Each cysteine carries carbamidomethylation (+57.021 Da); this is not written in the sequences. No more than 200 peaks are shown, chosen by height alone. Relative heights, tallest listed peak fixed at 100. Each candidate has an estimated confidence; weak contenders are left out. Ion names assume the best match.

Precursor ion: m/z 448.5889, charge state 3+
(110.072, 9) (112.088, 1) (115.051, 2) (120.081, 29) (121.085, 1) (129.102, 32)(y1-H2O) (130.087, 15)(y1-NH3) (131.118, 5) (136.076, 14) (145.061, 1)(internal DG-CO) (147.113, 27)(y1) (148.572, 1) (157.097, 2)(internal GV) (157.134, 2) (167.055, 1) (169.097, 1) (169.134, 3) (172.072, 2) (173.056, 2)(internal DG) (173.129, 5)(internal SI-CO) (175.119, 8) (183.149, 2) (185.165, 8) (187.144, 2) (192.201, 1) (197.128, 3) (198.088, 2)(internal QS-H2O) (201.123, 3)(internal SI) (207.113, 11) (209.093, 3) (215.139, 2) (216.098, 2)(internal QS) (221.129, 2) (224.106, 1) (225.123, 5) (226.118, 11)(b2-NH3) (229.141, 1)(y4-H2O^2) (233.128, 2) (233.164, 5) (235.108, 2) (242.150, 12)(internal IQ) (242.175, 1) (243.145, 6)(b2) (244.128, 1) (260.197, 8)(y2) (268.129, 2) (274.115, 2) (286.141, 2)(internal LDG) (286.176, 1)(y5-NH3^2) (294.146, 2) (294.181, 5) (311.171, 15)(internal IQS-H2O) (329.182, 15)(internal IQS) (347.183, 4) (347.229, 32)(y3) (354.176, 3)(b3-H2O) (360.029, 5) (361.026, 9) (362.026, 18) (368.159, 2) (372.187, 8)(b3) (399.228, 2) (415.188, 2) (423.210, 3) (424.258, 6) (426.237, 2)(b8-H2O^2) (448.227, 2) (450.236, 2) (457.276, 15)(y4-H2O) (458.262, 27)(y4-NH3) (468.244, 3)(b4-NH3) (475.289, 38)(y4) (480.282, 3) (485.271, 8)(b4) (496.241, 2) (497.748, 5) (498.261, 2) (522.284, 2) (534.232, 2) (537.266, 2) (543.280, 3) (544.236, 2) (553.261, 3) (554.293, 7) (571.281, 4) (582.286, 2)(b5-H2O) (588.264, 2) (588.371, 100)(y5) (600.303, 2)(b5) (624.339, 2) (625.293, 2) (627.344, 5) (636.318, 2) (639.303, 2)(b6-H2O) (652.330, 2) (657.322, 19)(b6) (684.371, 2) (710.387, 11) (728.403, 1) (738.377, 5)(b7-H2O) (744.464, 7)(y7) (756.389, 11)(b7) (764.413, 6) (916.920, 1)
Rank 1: NKELDGVIQSIK, almost certain
Chemical formula: C58H102N16O20
Error: -0.6 ppm
Intensity explained: 62%
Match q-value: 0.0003
Protein: Uncharacterized protein (SMACR_02037, A0A8S8ZXK6)
Residues: 129-140
Order not shown by the fragments: N1-K2

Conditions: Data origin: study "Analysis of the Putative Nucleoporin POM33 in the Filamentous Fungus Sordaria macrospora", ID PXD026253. The sample derives from Sordaria macrospora. The study asks which proteins interact with the putative nucleoporin POM33 in Sordaria macrospora, and whether it anchors the STRIPAK complex. TagRFP-T pulldowns from a POM33-TagRFP-T complemented deletion strain were compared with a free TagRFP-T control strain, with three biological replicates in two independent experiments, followed by label-free quantification. Sample details: material: mycelium; medium: biomalt maize medium (BMM), liquid; time: 3 days growth; extract: anti-TagRFP-T pulldown, in-gel tryptic digest. Proteolytic enzyme: trypsin. The instrument was Q Exactive HF. Fragment m/z values are singly charged equivalents where a charge could be assigned, and as recorded otherwise.